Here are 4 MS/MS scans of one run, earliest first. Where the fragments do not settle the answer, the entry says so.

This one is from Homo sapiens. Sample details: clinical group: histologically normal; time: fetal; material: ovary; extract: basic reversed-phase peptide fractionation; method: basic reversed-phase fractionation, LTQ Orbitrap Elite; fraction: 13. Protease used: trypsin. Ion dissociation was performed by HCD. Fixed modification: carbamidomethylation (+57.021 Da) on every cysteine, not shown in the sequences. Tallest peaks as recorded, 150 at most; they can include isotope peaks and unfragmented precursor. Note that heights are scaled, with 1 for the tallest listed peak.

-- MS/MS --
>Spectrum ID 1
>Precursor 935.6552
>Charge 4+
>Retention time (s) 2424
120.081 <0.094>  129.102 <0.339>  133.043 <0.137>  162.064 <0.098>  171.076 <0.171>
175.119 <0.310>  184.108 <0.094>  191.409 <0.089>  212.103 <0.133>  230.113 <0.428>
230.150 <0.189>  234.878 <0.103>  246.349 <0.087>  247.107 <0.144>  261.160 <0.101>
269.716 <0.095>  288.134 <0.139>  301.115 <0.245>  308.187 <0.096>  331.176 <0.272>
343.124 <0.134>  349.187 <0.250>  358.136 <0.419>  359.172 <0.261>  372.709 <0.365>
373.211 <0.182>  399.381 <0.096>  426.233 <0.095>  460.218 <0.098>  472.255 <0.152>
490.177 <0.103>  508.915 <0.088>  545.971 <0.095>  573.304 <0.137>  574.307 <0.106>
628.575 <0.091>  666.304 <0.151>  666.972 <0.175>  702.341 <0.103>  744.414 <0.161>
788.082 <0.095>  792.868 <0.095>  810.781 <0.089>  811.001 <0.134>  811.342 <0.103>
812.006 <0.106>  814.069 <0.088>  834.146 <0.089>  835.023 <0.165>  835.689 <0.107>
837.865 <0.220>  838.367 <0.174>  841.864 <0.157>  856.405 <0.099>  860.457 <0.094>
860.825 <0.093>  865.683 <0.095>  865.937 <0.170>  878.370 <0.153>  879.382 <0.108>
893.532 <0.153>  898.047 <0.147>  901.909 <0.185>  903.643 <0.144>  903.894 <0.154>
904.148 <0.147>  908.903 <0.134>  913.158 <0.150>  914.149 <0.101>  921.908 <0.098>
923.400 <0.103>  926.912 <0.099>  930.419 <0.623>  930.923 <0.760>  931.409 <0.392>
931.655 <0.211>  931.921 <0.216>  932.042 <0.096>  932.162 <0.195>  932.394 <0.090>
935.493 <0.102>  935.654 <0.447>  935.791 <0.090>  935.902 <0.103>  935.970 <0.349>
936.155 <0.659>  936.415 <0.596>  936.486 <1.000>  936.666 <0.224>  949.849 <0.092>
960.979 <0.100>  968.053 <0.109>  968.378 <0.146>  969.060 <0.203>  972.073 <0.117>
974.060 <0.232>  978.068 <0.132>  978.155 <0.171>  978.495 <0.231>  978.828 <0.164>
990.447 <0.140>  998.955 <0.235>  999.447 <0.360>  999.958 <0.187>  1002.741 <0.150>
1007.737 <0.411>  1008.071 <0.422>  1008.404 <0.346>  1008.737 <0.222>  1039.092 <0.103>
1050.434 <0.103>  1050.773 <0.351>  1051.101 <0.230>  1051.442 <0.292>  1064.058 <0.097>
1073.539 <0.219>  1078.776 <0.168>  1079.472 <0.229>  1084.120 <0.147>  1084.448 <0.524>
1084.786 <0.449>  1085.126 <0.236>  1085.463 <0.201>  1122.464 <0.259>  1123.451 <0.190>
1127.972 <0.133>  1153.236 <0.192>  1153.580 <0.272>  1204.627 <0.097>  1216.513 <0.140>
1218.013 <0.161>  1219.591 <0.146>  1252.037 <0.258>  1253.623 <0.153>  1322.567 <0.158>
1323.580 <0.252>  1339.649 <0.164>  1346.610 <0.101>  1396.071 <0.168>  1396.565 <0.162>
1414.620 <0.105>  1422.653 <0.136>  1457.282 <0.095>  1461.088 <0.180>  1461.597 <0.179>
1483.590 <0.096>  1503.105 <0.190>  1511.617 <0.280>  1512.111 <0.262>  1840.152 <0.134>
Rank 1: AGTFLTKTECEACNCHGKAEECYYDENVARR, very likely
Theoretical neutral mass: 3738.5919 Da
Share of listed intensity explained: 39%
Bonds covered: 15 of 30
Organism: Homo sapiens
Observed mass: 3738.592 Da
Stretches of unproven order: A1-G2, F4-L5, C10-A12, C13-C15, A19-D25, N27-R30
Peak identities:
imm. F	120.081
imm. C(cam)	133.043
y1	175.119
b3-H2O	212.103
b3	230.113
y5++	308.187
b4-H2O	359.172
y6++	372.709
y6++ 13C	373.211
b5-H2O	472.255
b6-H2O	573.304
b6-H2O 13C	574.307
y16+++	666.304
y6	744.414
y19+++	811.001
y19+++ 13C	811.342
y13++	837.865
y13++ 13C	838.367
y14++	901.909
y29++++	903.643
y29++++ 13C	903.894
y29++++ 13C2	904.148
y15-NH3++	921.908
y15++	930.419
y15++ 13C	930.923
precursor-NH3++++	931.409
precursor-NH3++++ 13C	931.655
precursor++++	935.654
precursor++++ 13C	935.902
y23+++	974.060
y16-NH3++	990.447
y16++	998.955
y24+++	1007.737
y24+++ 13C	1008.071
y24+++ 13C2	1008.404
y24+++ 13C3	1008.737
y25+++	1050.434
y25+++ 13C	1050.773
y25+++ 13C2	1051.101
y25+++ 13C3	1051.442
y26+++	1084.120
y26+++ 13C	1084.448
y26+++ 13C2	1084.786
y26+++ 13C3	1085.126
y22++	1396.071
y22++ 13C	1396.565

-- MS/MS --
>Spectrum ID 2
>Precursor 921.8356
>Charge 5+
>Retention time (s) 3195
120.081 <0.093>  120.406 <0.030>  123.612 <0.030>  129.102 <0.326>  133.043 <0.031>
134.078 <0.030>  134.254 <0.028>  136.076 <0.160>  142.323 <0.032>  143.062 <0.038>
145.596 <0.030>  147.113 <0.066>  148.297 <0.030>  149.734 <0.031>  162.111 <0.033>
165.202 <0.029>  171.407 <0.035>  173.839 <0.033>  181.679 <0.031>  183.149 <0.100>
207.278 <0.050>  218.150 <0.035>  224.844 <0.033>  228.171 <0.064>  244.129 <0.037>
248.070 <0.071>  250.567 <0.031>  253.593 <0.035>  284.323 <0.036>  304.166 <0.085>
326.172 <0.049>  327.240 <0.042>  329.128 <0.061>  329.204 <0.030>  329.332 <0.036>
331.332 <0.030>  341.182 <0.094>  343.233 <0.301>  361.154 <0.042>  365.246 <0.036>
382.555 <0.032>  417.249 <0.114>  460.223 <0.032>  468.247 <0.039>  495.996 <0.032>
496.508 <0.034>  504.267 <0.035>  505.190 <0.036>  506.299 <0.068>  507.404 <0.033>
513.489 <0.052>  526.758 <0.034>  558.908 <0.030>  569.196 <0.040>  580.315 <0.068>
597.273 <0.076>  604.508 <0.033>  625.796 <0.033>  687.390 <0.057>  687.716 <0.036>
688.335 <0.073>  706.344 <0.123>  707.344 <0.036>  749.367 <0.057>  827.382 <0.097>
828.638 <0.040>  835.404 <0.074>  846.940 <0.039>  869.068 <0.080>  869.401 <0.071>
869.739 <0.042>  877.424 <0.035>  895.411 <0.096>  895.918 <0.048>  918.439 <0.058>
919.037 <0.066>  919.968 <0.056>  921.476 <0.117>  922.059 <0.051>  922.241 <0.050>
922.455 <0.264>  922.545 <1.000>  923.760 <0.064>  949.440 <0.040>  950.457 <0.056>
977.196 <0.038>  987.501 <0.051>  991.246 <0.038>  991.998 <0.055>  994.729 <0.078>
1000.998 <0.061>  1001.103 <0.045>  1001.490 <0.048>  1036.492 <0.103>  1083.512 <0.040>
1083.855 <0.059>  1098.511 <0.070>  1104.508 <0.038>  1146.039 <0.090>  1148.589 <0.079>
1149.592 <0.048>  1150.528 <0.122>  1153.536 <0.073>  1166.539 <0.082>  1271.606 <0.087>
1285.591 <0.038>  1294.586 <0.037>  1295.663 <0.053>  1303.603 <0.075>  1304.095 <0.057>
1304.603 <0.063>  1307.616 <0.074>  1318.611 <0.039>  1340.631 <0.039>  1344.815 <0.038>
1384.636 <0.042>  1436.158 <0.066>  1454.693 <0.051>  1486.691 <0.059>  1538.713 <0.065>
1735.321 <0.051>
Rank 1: KVVSCLSTCIFPDKTTYPIDETM[+15.9949]IHNGPPHNSNFGYSYAK, very likely
Theoretical neutral mass: 4604.1451 Da
Share of listed intensity explained: 32%
Bonds covered: 17 of 39
Organism: Homo sapiens
Observed mass: 4604.142 Da
Stretches of unproven order: K1-V2, S4-L6, S7-I10, P12-Y17, P18-I24, H25-N26, G27-P28, P29-H30, G35-Y36, S37-Y38
Peak identities:
imm. F	120.081
y1-H2O	129.102
imm. C(cam)	133.043
imm. Y	136.076
y1	147.113
y2	218.150
b2	228.171
PID internal	326.172
b3	327.240
PDK internal	341.182
SCL internal	361.154
VSCL internal	460.223
y4	468.247
y16+++	597.273
b6	687.390
y6	688.335
PDKTTY internal	706.344
PDKTTY internal 13C	707.344
y7	835.404
y23+++	869.068
y23+++ 13C	869.401
y23+++ 13C2	869.739
y16++	895.411
y16++ 13C	895.918
precursor-NH3^5	918.439
y8	949.440
b17-H2O++	991.998
b17++	1000.998
y9	1036.492
b10	1148.589
b10 13C	1149.592
y10	1150.528
y23-NH3++	1294.586
b11	1295.663
y12	1384.636
y14	1538.713

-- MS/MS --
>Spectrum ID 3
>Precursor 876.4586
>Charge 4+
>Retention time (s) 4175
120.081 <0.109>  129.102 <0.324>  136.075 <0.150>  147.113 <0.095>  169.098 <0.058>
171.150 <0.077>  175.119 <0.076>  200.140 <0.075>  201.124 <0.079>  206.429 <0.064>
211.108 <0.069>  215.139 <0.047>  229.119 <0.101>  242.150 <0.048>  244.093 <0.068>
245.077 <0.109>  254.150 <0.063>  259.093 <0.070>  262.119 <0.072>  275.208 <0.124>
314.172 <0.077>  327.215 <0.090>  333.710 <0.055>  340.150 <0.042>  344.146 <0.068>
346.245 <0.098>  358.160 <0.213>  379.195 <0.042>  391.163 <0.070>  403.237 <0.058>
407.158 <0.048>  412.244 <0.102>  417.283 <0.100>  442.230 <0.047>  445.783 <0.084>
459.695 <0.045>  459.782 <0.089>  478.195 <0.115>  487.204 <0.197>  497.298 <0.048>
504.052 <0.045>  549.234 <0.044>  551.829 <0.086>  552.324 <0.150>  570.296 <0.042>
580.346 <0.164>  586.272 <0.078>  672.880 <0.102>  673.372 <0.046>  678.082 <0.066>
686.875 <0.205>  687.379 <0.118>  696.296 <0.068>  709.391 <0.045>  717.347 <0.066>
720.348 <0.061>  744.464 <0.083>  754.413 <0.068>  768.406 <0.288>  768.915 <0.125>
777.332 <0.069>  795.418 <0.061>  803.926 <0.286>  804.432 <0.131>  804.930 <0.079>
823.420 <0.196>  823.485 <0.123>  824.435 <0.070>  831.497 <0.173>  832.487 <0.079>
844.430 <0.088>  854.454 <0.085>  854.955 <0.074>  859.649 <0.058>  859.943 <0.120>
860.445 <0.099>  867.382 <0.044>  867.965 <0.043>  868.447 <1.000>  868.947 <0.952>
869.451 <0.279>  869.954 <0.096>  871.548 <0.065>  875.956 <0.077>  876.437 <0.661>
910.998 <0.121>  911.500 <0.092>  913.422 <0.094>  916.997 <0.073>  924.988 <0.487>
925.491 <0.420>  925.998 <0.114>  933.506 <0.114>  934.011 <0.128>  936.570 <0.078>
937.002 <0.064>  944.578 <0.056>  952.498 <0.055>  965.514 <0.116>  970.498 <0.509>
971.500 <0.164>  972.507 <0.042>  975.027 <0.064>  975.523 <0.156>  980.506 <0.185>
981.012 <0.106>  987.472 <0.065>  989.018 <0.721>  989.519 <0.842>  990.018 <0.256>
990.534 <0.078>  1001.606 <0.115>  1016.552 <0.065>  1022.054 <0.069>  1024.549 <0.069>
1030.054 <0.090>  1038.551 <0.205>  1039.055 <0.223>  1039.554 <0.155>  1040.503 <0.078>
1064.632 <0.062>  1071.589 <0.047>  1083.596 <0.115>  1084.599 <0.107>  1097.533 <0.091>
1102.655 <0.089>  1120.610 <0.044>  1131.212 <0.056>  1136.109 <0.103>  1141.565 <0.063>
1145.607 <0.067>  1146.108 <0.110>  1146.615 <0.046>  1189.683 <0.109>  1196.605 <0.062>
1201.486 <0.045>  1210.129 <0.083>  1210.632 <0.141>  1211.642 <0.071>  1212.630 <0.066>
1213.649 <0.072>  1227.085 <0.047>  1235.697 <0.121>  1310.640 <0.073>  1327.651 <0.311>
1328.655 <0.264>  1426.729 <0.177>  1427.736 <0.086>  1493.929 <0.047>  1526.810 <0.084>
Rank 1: RGLPQLGTLGAGNHYAEIQVVDEIFNEYAAKK picked at isotope +1, very likely
Theoretical neutral mass: 3500.8052 Da
Share of listed intensity explained: 68%
Bonds covered: 25 of 31
Organism: Homo sapiens
Observed mass: 3501.805 Da (M+1 peak)
Stretches of unproven order: R1-L3, P4-Q5, L6-T8, G12-N13
Peak identities:
imm. F	120.081
y1-H2O	129.102
imm. Y	136.075
y1	147.113
AK internal	200.140
TL internal	215.139
QL internal	242.150
NE internal	244.093
DE internal	245.077
FN internal	262.119
y2	275.208
AEI internal	314.172
b3	327.215
DEI-H2O internal	340.150
VDE internal	344.146
y3	346.245
DEI internal	358.160
FNE internal	391.163
b8-H2O++	403.237
NEY internal	407.158
b8++	412.244
y4	417.283
AEIQ internal	442.230
b9-H2O++	459.782
NEYA internal	478.195
b10++	497.298
b5	552.324
y5	580.346
b14++	686.875
b14++ 13C	687.379
y6	709.391
b15++	768.406
b16-NH3++	795.418
b16++	803.926
b16++ 13C	804.432
b16++ 13C2	804.930
y7	823.420
b8	823.485
b17-NH3++	859.943
b17-NH3++ 13C	860.445
b17++	868.447
b17++ 13C	868.947
b17++ 13C2	869.451
b17++ 13C3	869.954
b18++	924.988
b18++ 13C	925.491
b18++ 13C2	925.998
b9	936.570
y8-H2O	952.498
y8	970.498
y8 13C	971.500
y8 13C2	972.507
b19-NH3++	980.506
b19-NH3++ 13C	981.012
b19++	989.018
b19++ 13C	989.519
b19++ 13C2	990.018
b20-NH3++	1030.054
b20++	1038.551
b20++ 13C	1039.055
b20++ 13C2	1039.554
b11	1064.632
y9	1083.596
y9 13C	1084.599
b22++	1145.607
b22++ 13C	1146.108
b22++ 13C2	1146.615
b23++	1210.129
b23++ 13C	1210.632
y10	1212.630
b13	1235.697
y11-NH3	1310.640
y11	1327.651
y11 13C	1328.655
y12	1426.729
y12 13C	1427.736

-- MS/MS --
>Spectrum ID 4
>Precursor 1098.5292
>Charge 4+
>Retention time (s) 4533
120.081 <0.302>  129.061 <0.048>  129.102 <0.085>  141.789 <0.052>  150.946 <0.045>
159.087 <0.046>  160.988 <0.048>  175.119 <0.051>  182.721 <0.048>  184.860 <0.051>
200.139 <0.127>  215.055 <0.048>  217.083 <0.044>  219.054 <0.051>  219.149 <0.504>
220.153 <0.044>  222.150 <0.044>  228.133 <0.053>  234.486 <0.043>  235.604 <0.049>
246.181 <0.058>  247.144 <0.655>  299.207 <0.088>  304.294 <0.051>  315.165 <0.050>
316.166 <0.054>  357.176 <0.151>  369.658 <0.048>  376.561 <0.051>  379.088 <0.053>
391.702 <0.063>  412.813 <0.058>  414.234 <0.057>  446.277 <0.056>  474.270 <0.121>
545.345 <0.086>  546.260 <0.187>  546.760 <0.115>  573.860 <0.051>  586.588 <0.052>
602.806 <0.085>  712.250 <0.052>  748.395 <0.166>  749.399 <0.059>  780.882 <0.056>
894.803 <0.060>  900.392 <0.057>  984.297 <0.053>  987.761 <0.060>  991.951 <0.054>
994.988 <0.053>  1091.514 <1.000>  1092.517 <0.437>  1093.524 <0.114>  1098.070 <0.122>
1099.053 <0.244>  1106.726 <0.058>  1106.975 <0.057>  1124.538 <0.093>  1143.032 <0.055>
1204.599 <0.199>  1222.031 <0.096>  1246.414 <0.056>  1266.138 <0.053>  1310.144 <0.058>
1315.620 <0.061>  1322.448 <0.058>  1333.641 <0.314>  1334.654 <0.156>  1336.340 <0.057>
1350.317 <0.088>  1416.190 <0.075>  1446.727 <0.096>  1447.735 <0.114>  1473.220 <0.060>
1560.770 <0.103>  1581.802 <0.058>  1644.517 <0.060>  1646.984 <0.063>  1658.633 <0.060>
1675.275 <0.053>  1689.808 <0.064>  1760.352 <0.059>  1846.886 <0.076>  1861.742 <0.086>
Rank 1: VFVGGLSPDTSEEQ[+0.9840]IKEYFGAFGEIENIELPMDTKTNER, likely; VFVGGLSPDTSEEQIKEYFGAFGEIENIELPMDTKTNER picked at isotope +1, long shot
Deamidation and a 13C precursor both add about 1 Da.
Organism: Homo sapiens
Observed mass: 4390.088 Da
Peak identities (first sequence):
imm. F	120.081
y1	175.119
NI-CO internal	200.139
DT internal	217.083
a2	219.149
a2 13C	220.153
NI internal	228.133
b2	247.144
GGLS internal	315.165
IEN internal	357.176
y9++	546.260
y9++ 13C	546.760
y10++	602.806
y6	748.395
y6 13C	749.399
y13++	780.882
y17++	994.988
y9	1091.514
y9 13C	1092.517
y9 13C2	1093.524
y10	1204.599
y11-H2O	1315.620
y11	1333.641
y11 13C	1334.654
y12	1446.727
y12 13C	1447.735
y14	1689.808